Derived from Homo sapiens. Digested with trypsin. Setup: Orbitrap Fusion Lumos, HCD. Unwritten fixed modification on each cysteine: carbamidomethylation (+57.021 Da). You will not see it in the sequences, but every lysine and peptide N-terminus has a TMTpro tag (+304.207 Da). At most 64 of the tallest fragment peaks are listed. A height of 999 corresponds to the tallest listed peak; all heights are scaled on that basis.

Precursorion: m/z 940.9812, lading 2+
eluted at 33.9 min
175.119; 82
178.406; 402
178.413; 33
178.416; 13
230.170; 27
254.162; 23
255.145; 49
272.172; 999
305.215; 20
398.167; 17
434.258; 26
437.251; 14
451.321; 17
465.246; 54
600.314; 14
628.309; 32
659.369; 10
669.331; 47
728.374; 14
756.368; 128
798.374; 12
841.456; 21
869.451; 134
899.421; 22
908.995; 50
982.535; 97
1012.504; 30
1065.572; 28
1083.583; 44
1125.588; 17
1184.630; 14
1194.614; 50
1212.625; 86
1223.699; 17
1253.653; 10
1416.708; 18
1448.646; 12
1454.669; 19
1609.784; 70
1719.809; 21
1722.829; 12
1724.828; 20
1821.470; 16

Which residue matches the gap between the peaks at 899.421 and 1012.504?
The step is 113.083; leucine or isoleucine (L/I) has residue mass 113.084 and matches it.

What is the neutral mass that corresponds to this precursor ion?
In daltons, 1879.948, from (m/z − 1.00728) × 2.

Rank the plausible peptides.
CYQILTEPNADPR 0.99

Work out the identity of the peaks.
y1: 175.119
y2-H2O: 254.162
y2-NH3: 255.145
y2: 272.172
tag ion: 305.215
int(PNAD): 398.167
a1: 437.251
b1: 465.246
a2: 600.314
b2: 628.309
y6: 669.331
a3: 728.374
b3: 756.368
y7: 798.374
a4: 841.456
b4: 869.451
y8: 899.421
b5: 982.535
y9: 1012.504
b6-H2O: 1065.572
b6: 1083.583
y10: 1125.588
a7: 1184.630
b7-H2O: 1194.614
b7: 1212.625
y11: 1253.653
y12: 1416.708
b11: 1609.784

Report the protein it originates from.
Importin-7 (IPO7, O95373), residues 415 to 427.

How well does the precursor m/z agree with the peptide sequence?
Computed m/z 940.9784, giving +3.0 ppm error.

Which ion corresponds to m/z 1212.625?
m/z 1212.625 is identified as b7, representing the first 7 residues (CYQILTE), charge 1+.